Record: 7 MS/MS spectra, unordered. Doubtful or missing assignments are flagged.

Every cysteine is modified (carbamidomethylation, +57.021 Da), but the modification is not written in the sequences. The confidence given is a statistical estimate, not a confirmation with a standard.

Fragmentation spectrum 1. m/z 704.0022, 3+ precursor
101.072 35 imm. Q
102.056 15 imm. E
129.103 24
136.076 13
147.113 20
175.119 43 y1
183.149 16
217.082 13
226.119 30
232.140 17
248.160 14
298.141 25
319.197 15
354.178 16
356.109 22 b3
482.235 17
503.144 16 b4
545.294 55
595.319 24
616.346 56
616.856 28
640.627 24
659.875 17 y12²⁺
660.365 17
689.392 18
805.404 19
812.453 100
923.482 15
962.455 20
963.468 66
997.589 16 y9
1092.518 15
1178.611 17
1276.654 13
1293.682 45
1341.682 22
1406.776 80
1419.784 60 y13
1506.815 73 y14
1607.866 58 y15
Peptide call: [-17.0265]-QEDM[+15.9949]TSTSPHAGQTVPIRR (highly likely)
Mods: cyclisation to pyroglutamate on the N-terminus and oxidation on M4; Monoisotopic mass: 2108.9909 Da; Mass error: -2.9 ppm; Backbone bonds with an ion: 7 of 18

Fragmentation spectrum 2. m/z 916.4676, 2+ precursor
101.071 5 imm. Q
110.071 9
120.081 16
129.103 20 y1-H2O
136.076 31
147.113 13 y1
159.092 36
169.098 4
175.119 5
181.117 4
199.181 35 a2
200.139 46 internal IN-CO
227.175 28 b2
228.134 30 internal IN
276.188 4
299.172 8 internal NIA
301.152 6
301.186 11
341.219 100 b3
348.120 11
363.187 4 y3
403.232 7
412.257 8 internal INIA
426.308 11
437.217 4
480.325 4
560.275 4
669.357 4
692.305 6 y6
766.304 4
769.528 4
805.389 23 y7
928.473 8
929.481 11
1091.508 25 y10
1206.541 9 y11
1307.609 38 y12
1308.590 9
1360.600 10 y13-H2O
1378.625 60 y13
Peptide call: LINIATDSAQLDDVTDK (almost certain)
Mods: none; Monoisotopic mass: 1830.9211 Da; Mass error: -0.2 ppm; Backbone bonds with an ion: 10 of 16

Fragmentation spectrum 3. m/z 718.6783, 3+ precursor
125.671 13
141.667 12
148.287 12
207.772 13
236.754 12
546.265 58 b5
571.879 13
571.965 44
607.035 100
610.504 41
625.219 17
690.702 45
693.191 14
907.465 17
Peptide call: [+42.0106]-MSLTAELFGAATPSSTSPSEK (about even)

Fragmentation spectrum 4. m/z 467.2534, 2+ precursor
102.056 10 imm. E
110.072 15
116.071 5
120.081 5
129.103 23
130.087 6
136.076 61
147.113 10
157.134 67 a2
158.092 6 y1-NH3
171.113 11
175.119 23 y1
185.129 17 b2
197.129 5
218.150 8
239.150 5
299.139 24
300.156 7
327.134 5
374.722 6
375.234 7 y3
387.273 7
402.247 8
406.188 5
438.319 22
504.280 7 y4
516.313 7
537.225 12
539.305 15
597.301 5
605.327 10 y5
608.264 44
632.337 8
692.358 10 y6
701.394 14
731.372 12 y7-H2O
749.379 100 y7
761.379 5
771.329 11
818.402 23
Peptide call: ALGSTELSR (almost certain)
Mods: none; Monoisotopic mass: 932.4927 Da; Mass error: -0.5 ppm; Backbone bonds with an ion: 6 of 8

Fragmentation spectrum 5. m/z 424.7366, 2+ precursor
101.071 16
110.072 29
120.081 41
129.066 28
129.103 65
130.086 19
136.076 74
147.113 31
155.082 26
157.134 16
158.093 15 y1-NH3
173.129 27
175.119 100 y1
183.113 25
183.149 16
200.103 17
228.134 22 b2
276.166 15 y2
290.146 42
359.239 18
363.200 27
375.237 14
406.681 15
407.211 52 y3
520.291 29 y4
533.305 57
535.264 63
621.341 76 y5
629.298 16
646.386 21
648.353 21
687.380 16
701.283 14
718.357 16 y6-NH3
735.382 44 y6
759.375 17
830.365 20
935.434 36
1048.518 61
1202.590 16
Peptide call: LNTIMTR (almost certain)
Mods: none; Monoisotopic mass: 847.4586 Da; Mass error: +0.1 ppm; Backbone bonds with an ion: 6 of 6

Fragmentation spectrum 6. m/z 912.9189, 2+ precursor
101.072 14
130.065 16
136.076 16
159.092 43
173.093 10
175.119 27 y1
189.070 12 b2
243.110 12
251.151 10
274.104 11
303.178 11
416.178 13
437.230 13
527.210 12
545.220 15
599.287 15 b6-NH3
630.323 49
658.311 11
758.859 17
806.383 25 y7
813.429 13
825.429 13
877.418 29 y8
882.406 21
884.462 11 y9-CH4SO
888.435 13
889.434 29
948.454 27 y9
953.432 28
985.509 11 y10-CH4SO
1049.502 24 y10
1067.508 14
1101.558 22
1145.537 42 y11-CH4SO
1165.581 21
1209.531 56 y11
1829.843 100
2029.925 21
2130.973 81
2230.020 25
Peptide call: GMLTNVCTAAADINM[+15.9949]AR (highly likely)
Mods: oxidation on M15; Monoisotopic mass: 1823.8328 Da; Mass error: -5.2 ppm; Backbone bonds with an ion: 7 of 16

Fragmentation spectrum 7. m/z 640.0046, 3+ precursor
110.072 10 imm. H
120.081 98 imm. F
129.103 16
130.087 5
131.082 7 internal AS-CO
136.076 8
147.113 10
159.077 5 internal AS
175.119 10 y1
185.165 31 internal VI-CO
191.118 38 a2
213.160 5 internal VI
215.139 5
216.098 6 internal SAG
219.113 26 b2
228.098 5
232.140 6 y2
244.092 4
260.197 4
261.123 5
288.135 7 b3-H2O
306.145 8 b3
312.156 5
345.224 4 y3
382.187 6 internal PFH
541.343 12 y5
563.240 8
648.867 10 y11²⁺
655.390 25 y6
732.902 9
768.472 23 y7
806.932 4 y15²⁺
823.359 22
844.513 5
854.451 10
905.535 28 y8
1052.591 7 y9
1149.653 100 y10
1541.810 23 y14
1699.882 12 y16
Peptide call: FASAGSTFPFHINPVIGR (almost certain)
Mods: none; Monoisotopic mass: 1916.9897 Da; Mass error: +1.2 ppm; Backbone bonds with an ion: 13 of 17

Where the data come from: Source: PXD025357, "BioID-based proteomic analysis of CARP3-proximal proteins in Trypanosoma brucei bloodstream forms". Material from Trypanosoma brucei was analysed. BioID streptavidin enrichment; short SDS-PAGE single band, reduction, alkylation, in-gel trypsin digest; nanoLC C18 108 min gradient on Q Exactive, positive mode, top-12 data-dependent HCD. The proteins were cleaved with trypsin. Mass spectrometer: Q Exactive. Charge deconvolution was applied to those fragments whose charge was readable.